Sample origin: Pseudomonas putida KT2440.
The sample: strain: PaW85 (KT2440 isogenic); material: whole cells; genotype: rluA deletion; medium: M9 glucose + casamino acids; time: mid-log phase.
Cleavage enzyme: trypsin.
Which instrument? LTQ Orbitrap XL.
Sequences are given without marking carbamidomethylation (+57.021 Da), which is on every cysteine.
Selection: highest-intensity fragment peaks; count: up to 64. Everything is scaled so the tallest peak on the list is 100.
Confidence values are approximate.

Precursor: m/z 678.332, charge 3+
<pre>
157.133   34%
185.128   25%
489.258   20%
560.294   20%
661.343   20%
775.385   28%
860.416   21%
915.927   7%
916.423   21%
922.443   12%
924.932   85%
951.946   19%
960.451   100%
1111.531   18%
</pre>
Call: IAEERPQTGEFNTAWQR
Assignment confidence: very strong
PTMs: none
Elemental formula: C88H133N27O29
Calculated monoisotopic mass: 2031.9763 Da
Share of listed intensity explained: 100%
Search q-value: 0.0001
Organism: Pseudomonas putida
Peaks accounted for:
<pre>
157.133   34% a2+
185.128   25% b2+
489.258   20% y3+
560.294   20% y4+
661.343   20% y5+
775.385   28% y6+
860.416   21% y14++
915.927   7% y15-H2O++
916.423   21% y15-NH3++
922.443   12% y7+
924.932   85% y15++
951.946   19% y16-NH3++
960.451   100% y16++
1111.531   18% b10+
</pre>